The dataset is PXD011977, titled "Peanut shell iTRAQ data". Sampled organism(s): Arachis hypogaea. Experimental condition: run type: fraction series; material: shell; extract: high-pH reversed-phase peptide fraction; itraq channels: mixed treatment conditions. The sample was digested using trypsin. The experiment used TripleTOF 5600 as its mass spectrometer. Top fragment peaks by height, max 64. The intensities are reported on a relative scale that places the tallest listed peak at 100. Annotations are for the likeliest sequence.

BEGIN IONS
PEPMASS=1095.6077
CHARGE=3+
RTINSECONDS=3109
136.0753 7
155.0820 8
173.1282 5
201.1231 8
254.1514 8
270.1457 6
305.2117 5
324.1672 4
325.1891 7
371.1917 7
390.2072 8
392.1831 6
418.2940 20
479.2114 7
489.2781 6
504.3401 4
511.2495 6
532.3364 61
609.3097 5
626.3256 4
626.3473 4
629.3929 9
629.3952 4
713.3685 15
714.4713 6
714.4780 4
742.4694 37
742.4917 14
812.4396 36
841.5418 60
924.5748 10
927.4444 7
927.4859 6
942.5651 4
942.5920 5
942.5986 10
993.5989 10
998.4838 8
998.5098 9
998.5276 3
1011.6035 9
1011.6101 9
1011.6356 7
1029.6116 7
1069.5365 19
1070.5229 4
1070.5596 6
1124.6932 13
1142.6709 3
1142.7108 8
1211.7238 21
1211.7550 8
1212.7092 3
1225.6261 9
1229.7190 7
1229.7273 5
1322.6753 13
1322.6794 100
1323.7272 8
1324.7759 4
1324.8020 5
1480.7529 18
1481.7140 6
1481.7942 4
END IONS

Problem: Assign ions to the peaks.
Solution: 390.21 [y3] | 489.28 [y4] | 626.35 [y5] | 713.37 [y6] | 812.44 [y7] | 998.51 [y9] | 1069.54 [y10] | 1225.63 [y12] | 1322.68 [y13] | 1480.75 [y15] | 418.29 [b1] | 532.34 [b2] | 629.39 [b3] | 742.47 [b4] | 841.54 [b5] | 942.59 [b6] | 1029.61 [b7] | 1142.71 [b8] | 1229.73 [b9] | 609.31 [y5-NH3] | 924.57 [b6-H2O] | 1011.61 [b7-H2O] | 1124.69 [b8-H2O] | 1211.72 [b9-H2O] | 1212.71 [b9-NH3] | 1324.80 [b10-H2O] | 504.34 [a2] | 714.48 [a4] | 155.08 [int(PG)] | 173.13 [int(VT-CO)] | 201.12 [int(VT)] | 254.15 [int(PGV)] | 324.17 [int(VSH)] | 325.19 [int(NPL)] | 392.18 [int(LYD)] | 479.21 [int(SLYD)] | 511.25 [int(PGVAAD)] | 136.08 [imm Y] | 305.21 [intact tag]

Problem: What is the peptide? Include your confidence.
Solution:
  [iTRAQ8plex]-LNPLVTSLSLYDIAGTPGVAADVSHVNTR (firm, 99%)

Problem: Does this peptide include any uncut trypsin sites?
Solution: The peptide contains none.

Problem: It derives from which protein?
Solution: Malate dehydrogenase (Ahy_B03g066347, A0A445A3S6), residues 55 to 83.